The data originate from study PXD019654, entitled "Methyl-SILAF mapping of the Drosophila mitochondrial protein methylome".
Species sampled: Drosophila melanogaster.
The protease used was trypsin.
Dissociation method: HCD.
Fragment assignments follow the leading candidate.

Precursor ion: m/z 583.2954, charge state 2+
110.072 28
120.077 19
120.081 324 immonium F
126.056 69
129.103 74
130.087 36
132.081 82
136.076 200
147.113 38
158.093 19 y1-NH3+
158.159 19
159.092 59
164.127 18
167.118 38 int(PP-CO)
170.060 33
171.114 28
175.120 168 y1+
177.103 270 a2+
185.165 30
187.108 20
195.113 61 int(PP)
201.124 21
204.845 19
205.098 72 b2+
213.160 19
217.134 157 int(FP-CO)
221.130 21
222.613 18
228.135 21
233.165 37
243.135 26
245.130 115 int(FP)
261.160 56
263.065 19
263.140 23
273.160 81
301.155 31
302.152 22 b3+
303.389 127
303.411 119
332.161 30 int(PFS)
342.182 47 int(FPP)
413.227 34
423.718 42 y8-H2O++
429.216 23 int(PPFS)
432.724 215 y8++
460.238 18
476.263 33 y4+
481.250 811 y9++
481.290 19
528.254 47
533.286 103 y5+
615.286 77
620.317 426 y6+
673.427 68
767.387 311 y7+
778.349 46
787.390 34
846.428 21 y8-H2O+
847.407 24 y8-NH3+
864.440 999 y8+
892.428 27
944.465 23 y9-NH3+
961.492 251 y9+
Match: GFPPFSGGPFR, probability 99%
Modifications: none
Elemental formula: C57H76N14O13
Matched intensity: 72%
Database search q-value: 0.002
Source protein: Trifunctional enzyme subunit alpha, mitochondrial (Mtpalpha, Q9V397)
Location: 722-732
Neutral mass: 1164.576 Da
Residues whose order the peaks leave open: G1-F2, G8-F10